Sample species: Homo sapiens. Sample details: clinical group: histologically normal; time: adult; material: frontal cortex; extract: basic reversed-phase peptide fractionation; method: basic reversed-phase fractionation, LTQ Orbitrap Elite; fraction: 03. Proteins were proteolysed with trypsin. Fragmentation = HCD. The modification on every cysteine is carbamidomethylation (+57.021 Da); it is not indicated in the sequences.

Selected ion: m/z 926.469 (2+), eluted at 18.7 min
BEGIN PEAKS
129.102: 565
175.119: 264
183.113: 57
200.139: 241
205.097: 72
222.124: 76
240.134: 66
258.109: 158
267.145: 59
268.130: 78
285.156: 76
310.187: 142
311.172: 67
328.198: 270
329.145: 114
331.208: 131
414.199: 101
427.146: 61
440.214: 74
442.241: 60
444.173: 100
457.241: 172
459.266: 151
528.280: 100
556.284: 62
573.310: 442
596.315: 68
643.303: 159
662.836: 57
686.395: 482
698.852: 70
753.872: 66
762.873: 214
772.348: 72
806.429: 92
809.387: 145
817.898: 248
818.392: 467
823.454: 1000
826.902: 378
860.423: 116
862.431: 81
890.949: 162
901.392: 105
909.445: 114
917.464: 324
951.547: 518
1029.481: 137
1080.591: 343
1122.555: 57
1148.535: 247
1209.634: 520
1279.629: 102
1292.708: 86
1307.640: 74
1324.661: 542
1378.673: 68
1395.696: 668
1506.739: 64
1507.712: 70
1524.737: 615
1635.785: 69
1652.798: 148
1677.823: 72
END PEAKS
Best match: AKQEADEEKHLNQGVR
Certainty: 99%
Matched intensity: 86%
Backbone bonds with an ion: 14 of 15
Protein: Ephrin type-A receptor 4 (EPHA4, P54764)
Position in protein: 579-594
Protein's organism: Homo sapiens
Measured neutral mass: 1850.923 Da
Annotated peaks: 823.454: y(7), 1395.696: y(12), 1524.737: y(13), 1324.661: y(11), 1209.634: y(10), 951.547: y(8), 686.395: y(6), 818.392: y(14)-NH3(2+), 573.310: y(5), 826.902: y(14)(2+), 1080.591: y(9), 917.464: p-H2O(2+), 328.198: b(3), 175.119: y(1), 817.898: y(14)-H2O(2+), 1148.535: b(10)-H2O, 200.139: b(2), 762.873: y(13)(2+), 457.241: b(4), 890.949: y(15)(2+), 643.303: b(6), 258.109: internal QE, 459.266: y(4), 1652.798: y(14), 310.187: b(3)-H2O, 1029.481: b(9), 331.208: y(3), 329.145: internal QEA, 901.392: b(8), 1279.629: b(11), 444.173: internal QEAD, 528.280: b(5), 806.429: y(7)-NH3, 285.156: internal QGV, 440.214: b(4)-NH3, 1307.640: y(11)-NH3, 1677.823: b(15), 772.348: b(7), 1507.712: y(13)-NH3, 1635.785: y(14)-NH3, 596.315: y(10)-H2O(2+), 1378.673: y(12)-NH3, 311.172: b(3)-NH3, 753.872: y(13)-H2O(2+), 1506.739: y(13)-H2O, 556.284: y(5)-NH3, 442.241: y(4)-NH3, 662.836: y(11)(2+), 183.113: b(2)-NH3